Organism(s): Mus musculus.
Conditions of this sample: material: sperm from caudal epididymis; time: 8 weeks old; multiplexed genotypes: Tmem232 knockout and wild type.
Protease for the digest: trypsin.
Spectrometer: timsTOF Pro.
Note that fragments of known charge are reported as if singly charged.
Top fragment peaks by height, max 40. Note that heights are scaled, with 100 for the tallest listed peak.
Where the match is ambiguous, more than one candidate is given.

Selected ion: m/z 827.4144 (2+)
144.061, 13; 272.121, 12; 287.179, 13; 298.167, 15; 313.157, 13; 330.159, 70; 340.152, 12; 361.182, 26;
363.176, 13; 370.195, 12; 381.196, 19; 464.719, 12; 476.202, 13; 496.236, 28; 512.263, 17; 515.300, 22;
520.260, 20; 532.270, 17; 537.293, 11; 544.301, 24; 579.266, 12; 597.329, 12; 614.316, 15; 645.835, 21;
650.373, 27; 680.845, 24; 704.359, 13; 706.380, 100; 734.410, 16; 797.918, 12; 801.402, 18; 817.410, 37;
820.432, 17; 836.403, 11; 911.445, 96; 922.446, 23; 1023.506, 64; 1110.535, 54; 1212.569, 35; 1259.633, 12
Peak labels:
m/z 496.236: y4
m/z 706.380: y6 +PL
m/z 922.446: y8 +SE
m/z 1023.506: y9 +T
m/z 512.263: y9^2+
m/z 1110.535: y10 +S
m/z 330.159: b3 +LDT
m/z 544.301: b5 +LT
m/z 817.410: y7-18
m/z 704.359: y13-18^2+
m/z 801.402: b8-18
First choice: LDTLTSTSEPLDSFK
Assignment confidence: 0.90
Mods: none
Molecular formula: C72H116N16O28
Backbone bonds with an ion: 6 of 14
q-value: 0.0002
Organism: Mus musculus
Neutral mass: 1652.814 Da